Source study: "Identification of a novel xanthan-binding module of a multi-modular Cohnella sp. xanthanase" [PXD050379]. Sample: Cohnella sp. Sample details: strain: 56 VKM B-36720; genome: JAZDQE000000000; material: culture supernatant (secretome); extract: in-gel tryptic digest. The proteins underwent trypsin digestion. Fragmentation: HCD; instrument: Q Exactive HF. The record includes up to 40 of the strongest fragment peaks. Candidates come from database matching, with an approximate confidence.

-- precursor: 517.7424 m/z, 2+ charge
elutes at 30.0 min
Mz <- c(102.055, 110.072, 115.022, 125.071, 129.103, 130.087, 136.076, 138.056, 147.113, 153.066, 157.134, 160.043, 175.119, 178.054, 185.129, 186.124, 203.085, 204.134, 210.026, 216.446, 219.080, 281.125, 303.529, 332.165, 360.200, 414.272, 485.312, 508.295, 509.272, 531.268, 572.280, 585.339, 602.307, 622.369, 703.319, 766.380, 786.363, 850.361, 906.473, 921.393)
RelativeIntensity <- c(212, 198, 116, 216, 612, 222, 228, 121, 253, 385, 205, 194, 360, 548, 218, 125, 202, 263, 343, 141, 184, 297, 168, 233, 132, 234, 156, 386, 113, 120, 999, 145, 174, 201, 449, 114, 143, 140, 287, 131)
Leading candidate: IAM(ox)MPDNAR, probability 0.99
PTMs: oxidation on M3
Chemical formula: C41H71N13O14S2
Precursor mass error: +1.7 ppm
Explained intensity: 30%
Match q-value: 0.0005
Neutral mass: 1033.470 Da
Residues the ladder does not order: P5-D6, N7-A8
Explained peaks:
ion	m/z
a2+	157.134
y1+	175.119
b2+	185.129
b3+	332.165
y3+	360.200
y5+	572.280
y6+	703.319
y7-CH4SO+	786.363
y7+	850.361
y8+	921.393